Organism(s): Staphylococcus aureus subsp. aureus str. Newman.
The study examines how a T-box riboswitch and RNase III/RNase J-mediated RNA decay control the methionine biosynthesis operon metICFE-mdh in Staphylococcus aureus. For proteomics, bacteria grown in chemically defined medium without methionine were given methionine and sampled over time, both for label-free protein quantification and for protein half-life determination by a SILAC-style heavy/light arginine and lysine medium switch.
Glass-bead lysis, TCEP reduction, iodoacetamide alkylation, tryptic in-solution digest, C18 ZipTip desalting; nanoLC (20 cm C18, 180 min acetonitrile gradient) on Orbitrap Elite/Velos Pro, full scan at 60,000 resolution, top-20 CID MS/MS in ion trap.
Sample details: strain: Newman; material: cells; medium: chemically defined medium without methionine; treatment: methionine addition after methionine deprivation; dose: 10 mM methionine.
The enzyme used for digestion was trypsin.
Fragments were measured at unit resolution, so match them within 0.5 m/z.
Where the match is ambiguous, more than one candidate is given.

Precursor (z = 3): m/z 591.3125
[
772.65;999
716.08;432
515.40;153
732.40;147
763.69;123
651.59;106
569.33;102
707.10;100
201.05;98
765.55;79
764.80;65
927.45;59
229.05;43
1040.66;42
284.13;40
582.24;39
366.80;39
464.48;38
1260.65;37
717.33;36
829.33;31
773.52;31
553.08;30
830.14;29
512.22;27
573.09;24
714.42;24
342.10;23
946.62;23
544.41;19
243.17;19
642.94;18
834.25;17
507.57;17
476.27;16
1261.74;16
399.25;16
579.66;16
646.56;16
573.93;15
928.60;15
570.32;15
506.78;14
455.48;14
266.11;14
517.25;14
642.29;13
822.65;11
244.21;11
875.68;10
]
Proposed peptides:
* DIIEDVNKIYGLDHK 0.99
Modified residues: none
Precursor error: +0.3 ppm
Matched intensity: 80%
Backbone bonds with an ion: 9 of 14
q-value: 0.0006
Source protein: Uncharacterized protein (NWMN_0948, A0A0H3KFN5)
Species: Staphylococcus aureus
Neutral mass: 1770.916 Da
Order not shown by the fragments: D5-K8, L12-D13, H14-K15
Fragment assignments: a2 = 201.05, b2 = 229.05, y2 = 284.13, b3 = 342.10, y6(2+) = 366.80, b8(2+) = 464.48, y13(3+) = 515.40, y14(3+) = 553.08, y5 = 569.33, y5 13C = 570.32, y11(2+) = 651.59, y12-H2O(2+) = 707.10, y6-H2O = 714.42, y12(2+) = 716.08, y6 = 732.40, y13-H2O(2+) = 763.69, y13(2+) = 772.65, b8 = 927.45, b8 13C = 928.60, b9 = 1040.66, b11 = 1260.65, b11 13C = 1261.74